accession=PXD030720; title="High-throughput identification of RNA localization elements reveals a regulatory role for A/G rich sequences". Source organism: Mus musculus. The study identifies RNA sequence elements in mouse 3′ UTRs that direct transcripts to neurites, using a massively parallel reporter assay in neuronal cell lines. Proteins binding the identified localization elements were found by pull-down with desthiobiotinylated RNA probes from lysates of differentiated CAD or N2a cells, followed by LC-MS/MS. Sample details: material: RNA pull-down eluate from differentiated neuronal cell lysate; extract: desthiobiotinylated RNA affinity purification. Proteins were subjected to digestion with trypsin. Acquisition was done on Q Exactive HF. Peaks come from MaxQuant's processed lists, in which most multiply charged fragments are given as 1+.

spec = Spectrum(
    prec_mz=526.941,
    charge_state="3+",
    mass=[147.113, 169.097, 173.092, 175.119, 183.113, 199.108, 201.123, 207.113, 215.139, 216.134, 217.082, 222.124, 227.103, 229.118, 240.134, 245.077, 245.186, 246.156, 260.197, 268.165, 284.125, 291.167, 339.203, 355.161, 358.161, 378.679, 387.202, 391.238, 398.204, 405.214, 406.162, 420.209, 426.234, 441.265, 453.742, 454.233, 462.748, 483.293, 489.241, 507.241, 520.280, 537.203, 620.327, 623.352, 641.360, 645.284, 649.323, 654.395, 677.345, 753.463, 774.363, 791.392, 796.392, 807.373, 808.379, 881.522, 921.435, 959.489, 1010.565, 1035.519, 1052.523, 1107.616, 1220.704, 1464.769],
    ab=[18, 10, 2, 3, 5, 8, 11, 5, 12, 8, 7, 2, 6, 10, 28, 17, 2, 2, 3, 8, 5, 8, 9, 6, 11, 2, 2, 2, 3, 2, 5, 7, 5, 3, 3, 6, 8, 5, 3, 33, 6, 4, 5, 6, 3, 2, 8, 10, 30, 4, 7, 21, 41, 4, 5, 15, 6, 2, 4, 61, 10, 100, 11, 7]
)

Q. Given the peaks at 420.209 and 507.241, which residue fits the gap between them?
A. gap=87.032; residue=serine (S); residue mass=87.032

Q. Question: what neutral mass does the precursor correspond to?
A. It comes to 1577.801 Da, via (m/z − 1.00728) × 3.

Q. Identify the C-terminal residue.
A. Lysine, K.

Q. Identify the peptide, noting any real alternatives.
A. {"SKPAVASFNGLSEGSK": "99%"}

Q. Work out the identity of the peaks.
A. {"147.113": "y1", "291.167": "y3", "420.209": "y4", "507.241": "y5", "620.327": "y6", "677.345": "y7", "791.392": "y8", "216.134": "b2", "483.293": "b5", "641.360": "b7", "959.489": "b10", "774.363": "y8-NH3", "921.435": "y9-NH3", "199.108": "b2-NH3", "623.352": "b7-H2O", "268.165": "PAV internal", "339.203": "PAVA internal", "405.214": "VASF internal", "426.234": "PAVAS internal"}

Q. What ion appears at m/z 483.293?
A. At m/z 483.293 the ion is b5, which denotes the first 5 residues (SKPAV), charge 1+.

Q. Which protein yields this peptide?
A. Microtubule-associated protein 1B (Map1b, P14873), residues 1172 to 1187.

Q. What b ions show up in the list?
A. b2, b5, b7 and b10.

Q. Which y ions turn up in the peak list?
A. y1, y3, y4, y5, y6, y7 and y8.